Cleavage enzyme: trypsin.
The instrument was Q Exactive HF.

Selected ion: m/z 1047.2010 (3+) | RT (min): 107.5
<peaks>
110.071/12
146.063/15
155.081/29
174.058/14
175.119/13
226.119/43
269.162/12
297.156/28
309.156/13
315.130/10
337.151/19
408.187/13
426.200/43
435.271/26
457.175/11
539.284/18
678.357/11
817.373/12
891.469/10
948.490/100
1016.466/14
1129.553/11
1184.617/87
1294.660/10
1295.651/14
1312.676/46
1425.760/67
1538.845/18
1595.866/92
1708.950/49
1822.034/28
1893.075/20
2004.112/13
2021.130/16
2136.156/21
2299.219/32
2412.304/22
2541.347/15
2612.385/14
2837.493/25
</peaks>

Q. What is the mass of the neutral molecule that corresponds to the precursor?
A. 3138.581 Da; that is (m/z − 1.00728) times 3.

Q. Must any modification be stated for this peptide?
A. Yes, specifically acetylation on the N-terminus.

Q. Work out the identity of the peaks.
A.
  175.119 y1
  435.271 y3
  678.357 y5
  891.469 y7
  948.490 y8
  1184.617 y10
  1312.676 y11
  1425.760 y12
  1538.845 y13
  1595.866 y14
  1708.950 y15
  1822.034 y16
  1893.075 y17
  2021.130 y18
  2136.156 y19
  2299.219 y20
  2412.304 y21
  2541.347 y22
  2612.385 y23
  2837.493 y26
  174.058 b1
  457.175 b4
  1295.651 b24++
  1294.660 y11-H2O
  2004.112 y18-NH3
  146.063 a1
  155.081 internal PG
  226.119 internal PGA
  297.156 internal PGAA
  315.130 internal DQA
  426.200 internal PGAAE
  539.284 internal PGAAEL
  110.071 imm H

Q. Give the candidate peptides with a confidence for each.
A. (ac)-MEPGAAELYDQALLGILQHVGNVQDFLR
Conf.: 0.99

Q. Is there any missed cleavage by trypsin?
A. None.